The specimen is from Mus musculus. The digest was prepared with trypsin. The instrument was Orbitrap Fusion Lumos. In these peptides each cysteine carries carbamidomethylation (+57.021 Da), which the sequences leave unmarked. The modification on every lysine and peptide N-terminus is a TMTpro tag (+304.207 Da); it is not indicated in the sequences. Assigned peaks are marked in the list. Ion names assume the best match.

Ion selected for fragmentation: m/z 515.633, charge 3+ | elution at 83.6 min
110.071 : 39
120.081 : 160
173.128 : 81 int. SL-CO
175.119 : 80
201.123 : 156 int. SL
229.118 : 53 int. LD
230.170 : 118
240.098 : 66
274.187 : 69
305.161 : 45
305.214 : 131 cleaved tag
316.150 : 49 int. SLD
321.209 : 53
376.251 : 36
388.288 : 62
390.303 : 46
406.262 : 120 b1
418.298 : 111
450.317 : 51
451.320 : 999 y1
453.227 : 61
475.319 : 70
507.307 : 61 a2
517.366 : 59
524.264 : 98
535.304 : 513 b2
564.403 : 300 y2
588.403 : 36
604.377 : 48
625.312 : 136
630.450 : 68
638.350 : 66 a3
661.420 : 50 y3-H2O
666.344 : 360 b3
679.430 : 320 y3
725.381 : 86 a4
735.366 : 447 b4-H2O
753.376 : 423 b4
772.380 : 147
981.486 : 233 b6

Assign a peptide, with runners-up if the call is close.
{"TEMSLDLK": 0.99}